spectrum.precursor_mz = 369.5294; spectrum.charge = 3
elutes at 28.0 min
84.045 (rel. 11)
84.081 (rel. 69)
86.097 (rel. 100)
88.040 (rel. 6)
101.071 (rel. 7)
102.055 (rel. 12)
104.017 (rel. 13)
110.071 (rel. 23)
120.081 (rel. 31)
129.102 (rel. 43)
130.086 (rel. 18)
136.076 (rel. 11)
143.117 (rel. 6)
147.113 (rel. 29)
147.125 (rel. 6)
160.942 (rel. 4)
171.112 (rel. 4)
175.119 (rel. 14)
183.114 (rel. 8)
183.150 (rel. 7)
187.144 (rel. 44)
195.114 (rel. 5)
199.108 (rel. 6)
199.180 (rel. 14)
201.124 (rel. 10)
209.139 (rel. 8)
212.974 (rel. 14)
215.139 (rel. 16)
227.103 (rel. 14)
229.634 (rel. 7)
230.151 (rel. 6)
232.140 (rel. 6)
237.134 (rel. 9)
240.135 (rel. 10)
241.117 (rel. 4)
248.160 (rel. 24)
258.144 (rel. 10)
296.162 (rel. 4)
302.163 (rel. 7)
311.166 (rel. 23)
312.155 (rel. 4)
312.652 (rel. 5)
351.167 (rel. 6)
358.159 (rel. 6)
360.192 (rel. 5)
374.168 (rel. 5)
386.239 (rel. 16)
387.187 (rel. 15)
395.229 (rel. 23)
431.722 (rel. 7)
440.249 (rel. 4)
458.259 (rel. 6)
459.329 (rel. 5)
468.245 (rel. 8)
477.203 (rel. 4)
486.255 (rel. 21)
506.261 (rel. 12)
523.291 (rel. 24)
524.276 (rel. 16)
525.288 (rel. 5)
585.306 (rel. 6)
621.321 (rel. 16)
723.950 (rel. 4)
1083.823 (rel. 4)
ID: KEEVPEFTK
Est. probability: 99%
PTMs: none
Formula: C50H79N11O17
Precursor error: +0.7 ppm
Source protein: NADPH--cytochrome P450 reductase (POR, Q3SYT8)
Ions assigned:
immonium E-H2O: 84.045
immonium K-NH3: 84.081
immonium E: 102.055
immonium F: 120.081
y1-H2O: 129.102
y1-NH3: 130.086
y1: 147.113
a2: 230.151
b2-H2O: 240.135
b2-NH3: 241.117
y2: 248.160
b2: 258.144
y5-H2O++: 302.163
y5++: 311.166
internal-EEV: 358.159
internal-PEF: 374.168
b3: 387.187
y3: 395.229
a4: 458.259
b4-H2O: 468.245
b4: 486.255
y4-H2O: 506.261
y4: 524.276
y5: 621.321

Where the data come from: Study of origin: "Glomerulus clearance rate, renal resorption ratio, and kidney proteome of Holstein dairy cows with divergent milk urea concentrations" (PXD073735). This sample is of Bos taurus origin. The sample: strain: German Holstein; material: kidney cortex and medulla; medium: total mixed ration, 15% crude protein. Proteolysis: trypsin. Instrument used: Q Exactive HF.